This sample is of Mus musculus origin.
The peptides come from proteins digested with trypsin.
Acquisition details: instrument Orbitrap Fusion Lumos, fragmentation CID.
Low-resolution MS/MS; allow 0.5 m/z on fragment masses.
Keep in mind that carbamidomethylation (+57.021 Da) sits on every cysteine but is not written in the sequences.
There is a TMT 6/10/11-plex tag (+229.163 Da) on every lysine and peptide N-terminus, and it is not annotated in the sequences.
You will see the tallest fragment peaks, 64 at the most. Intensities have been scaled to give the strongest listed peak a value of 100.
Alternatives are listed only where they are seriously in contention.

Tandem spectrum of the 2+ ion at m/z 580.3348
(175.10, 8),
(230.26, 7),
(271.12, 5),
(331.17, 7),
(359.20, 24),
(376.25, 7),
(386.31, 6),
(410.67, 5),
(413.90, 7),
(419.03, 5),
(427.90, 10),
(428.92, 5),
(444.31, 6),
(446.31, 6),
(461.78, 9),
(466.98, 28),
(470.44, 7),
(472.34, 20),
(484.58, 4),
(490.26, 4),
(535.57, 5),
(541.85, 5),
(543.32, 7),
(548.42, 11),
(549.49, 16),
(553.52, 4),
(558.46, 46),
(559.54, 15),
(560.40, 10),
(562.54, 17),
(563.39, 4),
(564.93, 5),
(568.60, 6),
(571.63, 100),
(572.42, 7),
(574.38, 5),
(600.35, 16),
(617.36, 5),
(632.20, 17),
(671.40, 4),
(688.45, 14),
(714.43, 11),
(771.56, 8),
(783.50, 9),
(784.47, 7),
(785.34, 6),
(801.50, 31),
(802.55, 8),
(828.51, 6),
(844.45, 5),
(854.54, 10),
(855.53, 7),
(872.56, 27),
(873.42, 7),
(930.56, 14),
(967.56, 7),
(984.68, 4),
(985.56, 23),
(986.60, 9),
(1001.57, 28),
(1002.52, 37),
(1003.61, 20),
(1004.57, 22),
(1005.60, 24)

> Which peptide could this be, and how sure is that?
EIQNGTLR
Certainty: 99%

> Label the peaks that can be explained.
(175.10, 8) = y1,
(230.26, 7) = unknown,
(271.12, 5) = y2-NH3,
(331.17, 7) = a1,
(359.20, 24) = b1,
(376.25, 7) = unknown,
(386.31, 6) = unknown,
(410.67, 5) = unknown,
(413.90, 7) = unknown,
(419.03, 5) = unknown,
(427.90, 10) = unknown,
(428.92, 5) = unknown,
(444.31, 6) = a2,
(446.31, 6) = y4,
(461.78, 9) = unknown,
(466.98, 28) = unknown,
(470.44, 7) = unknown,
(472.34, 20) = b2,
(484.58, 4) = unknown,
(490.26, 4) = unknown,
(535.57, 5) = unknown,
(541.85, 5) = unknown,
(543.32, 7) = y5-NH3,
(548.42, 11) = unknown,
(549.49, 16) = unknown,
(553.52, 4) = unknown,
(558.46, 46) = unknown,
(559.54, 15) = unknown,
(560.40, 10) = y5,
(562.54, 17) = unknown,
(563.39, 4) = unknown,
(564.93, 5) = unknown,
(568.60, 6) = unknown,
(571.63, 100) = prec-H2O²⁺,
(572.42, 7) = unknown,
(574.38, 5) = unknown,
(600.35, 16) = b3,
(617.36, 5) = unknown,
(632.20, 17) = unknown,
(671.40, 4) = y6-NH3,
(688.45, 14) = y6,
(714.43, 11) = b4,
(771.56, 8) = b5,
(783.50, 9) = y7-H2O,
(784.47, 7) = unknown,
(785.34, 6) = unknown,
(801.50, 31) = y7,
(802.55, 8) = y7 isotope,
(828.51, 6) = unknown,
(844.45, 5) = unknown,
(854.54, 10) = b6-H2O,
(855.53, 7) = unknown,
(872.56, 27) = b6,
(873.42, 7) = b6 isotope,
(930.56, 14) = unknown,
(967.56, 7) = b7-H2O,
(984.68, 4) = unknown,
(985.56, 23) = b7,
(986.60, 9) = b7 isotope,
(1001.57, 28) = unknown,
(1002.52, 37) = unknown,
(1003.61, 20) = unknown,
(1004.57, 22) = unknown,
(1005.60, 24) = unknown

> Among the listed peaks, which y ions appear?
y1, y4, y5, y6 and y7.